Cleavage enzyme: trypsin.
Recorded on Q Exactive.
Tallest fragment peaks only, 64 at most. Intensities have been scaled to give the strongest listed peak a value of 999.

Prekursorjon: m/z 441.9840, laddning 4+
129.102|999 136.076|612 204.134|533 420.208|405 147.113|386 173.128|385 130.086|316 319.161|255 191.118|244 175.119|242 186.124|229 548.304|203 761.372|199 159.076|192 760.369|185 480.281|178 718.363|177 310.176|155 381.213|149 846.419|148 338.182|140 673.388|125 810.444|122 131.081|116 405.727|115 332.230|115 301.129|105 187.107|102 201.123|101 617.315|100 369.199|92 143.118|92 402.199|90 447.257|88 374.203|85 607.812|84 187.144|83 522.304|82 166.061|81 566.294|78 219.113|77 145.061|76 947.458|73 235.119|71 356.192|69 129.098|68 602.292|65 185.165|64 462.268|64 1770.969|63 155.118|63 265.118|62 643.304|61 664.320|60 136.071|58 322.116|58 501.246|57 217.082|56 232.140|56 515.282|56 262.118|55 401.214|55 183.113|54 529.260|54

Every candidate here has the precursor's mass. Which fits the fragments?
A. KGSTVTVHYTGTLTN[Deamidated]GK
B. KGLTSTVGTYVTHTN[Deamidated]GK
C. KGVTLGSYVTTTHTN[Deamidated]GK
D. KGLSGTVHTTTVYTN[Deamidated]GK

Select A (KGSTVTVHYTGTLTN[Deamidated]GK). b and y ions matched to peaks: 10 for A, 5 for B, 5 for C and 5 for D.

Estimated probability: 0.99
Ion assignments: 129.102: y1-H2O; 136.076: Imm-Y; 204.134: y2; 420.208: y4; 147.113: y1; 130.086: y1-NH3; 319.161: y3; 186.124: b2; 338.182: int TVH; 673.388: b7; 810.444: b8; 405.727: b8++; 187.107: y2-NH3; 617.315: y6-NH3; 402.199: y4-H2O; 374.203: b4; 607.812: b12-H2O++; 566.294: b11++; 356.192: b4-H2O; 501.246: int TVHY; 515.282: y5-H2O